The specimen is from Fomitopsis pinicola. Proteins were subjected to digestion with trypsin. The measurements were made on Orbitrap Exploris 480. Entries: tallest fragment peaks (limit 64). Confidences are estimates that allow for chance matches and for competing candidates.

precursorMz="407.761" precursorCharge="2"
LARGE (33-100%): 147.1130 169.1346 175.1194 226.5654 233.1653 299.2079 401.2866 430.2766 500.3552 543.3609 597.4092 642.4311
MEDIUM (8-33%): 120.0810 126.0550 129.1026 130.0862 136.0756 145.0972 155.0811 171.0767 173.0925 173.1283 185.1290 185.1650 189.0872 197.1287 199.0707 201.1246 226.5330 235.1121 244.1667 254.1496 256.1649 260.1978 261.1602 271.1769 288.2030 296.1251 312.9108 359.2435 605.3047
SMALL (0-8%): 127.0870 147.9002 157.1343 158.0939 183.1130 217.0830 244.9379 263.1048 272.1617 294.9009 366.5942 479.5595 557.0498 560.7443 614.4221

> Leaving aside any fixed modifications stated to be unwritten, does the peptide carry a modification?
No reportable modification.

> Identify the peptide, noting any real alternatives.
ATVIAAIR, confident, 99%

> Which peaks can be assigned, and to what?
m/z 543.3609: y5+
m/z 430.2766: y4+
m/z 175.1194: y1+
m/z 642.4311: y6+
m/z 145.0972: a2+
m/z 254.1496: b3-H2O+
m/z 173.0925: b2+
m/z 288.2030: y2+
m/z 271.1769: y2-NH3+
m/z 256.1649: internal-IAA
m/z 155.0811: b2-H2O+
m/z 359.2435: y3+
m/z 244.1667: a3+
m/z 272.1617: b3+
m/z 158.0939: y1-NH3+